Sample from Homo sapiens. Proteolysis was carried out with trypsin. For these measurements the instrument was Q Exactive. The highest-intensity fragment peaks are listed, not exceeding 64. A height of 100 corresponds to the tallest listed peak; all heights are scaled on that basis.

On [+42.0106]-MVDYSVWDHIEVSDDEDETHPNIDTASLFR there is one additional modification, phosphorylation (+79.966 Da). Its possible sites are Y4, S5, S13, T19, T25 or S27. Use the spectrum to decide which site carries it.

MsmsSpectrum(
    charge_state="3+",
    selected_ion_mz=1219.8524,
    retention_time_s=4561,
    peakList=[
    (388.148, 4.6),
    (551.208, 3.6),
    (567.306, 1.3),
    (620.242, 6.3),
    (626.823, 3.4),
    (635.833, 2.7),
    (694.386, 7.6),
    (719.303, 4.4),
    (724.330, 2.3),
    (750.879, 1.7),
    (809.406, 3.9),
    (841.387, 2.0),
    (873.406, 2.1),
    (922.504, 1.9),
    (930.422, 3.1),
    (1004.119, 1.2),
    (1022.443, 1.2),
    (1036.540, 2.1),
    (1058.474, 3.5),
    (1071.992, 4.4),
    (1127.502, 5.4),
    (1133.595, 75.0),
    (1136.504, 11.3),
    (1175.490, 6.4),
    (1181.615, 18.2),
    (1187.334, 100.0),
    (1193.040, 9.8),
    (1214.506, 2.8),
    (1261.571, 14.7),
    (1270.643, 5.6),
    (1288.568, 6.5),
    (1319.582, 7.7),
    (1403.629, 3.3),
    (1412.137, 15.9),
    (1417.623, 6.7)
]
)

The observation of y13²⁺ at 750.879 and y16²⁺ at 930.422 is consistent with S13 and inconsistent with T19. S13 accounts for b9 at 1175.490, b10 at 1288.568 and b11 at 1417.623, which S5 cannot do. The evidence from b9 at 1175.490, b10 at 1288.568 and b11 at 1417.623 fits S13 and not Y4. The location is S13: [+42.0106]-MVDYSVWDHIEVS[+79.9663]DDEDETHPNIDTASLFR.

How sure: 98%
Ions assigned:
- y6, 694.386
- y7, 809.406
- y8, 922.504
- y9, 1036.540
- y10, 1133.595
- y10²⁺, 567.306
- y11, 1270.643
- y11²⁺, 635.833
- y13²⁺, 750.879
- y16²⁺, 930.422
- b3, 388.148
- b4, 551.208
- b9, 1175.490
- b10, 1288.568
- b11, 1417.623
- y11-H2O²⁺, 626.823
- y18-H3PO4²⁺, 1022.443
- y19-H3PO4²⁺, 1071.992
- y20-H3PO4²⁺, 1136.504
- y21-H3PO4²⁺, 1193.040
- y22-H3PO4²⁺, 1261.571
- y24-H3PO4²⁺, 1412.137
- b5-H2O, 620.242
- b6-H2O, 719.303